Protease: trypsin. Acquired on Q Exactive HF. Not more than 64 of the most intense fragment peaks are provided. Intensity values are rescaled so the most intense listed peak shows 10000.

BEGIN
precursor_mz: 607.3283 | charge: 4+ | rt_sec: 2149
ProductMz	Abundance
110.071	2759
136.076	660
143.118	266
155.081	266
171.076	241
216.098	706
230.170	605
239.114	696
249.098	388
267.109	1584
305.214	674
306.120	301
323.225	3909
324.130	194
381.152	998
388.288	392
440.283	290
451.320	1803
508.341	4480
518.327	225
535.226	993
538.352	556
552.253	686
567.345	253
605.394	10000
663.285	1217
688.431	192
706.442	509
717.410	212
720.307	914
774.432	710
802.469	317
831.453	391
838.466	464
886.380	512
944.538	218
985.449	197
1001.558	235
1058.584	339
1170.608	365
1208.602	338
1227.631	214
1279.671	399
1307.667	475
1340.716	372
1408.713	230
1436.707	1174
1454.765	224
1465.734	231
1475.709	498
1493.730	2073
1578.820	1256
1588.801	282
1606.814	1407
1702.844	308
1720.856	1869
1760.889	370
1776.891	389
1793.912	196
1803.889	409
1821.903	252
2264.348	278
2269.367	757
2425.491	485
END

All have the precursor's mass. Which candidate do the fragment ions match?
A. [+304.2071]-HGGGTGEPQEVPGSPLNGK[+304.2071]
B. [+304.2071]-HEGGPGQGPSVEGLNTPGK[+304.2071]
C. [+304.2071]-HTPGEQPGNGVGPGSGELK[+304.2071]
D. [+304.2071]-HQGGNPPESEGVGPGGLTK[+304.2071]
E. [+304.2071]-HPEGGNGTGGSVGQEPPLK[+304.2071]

B, namely [+304.2071]-HEGGPGQGPSVEGLNTPGK[+304.2071]. b and y ion matches: 2 for A, 11 for B, 1 for C, 3 for D and 1 for E.

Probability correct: 99%
Annotation: imm(H) 110.071 | internal-GP 155.081 | internal-NT 216.098 | whole tag 305.214 | y(1)+ 451.320 | y(2)+ 508.341 | y(3)+ 605.394 | y(4)-H2O+ 688.431 | y(4)+ 706.442 | y(5)-H2O+ 802.469 | b(10)+ 1208.602 | a(11)+ 1279.671 | b(11)+ 1307.667 | a(12)+ 1408.713 | b(12)+ 1436.707 | a(13)+ 1465.734 | b(13)-H2O+ 1475.709 | b(13)+ 1493.730 | a(14)+ 1578.820 | b(14)-H2O+ 1588.801 | b(14)+ 1606.814 | b(15)-H2O+ 1702.844 | b(15)+ 1720.856 | a(16)+ 1793.912 | b(16)-H2O+ 1803.889 | b(16)+ 1821.903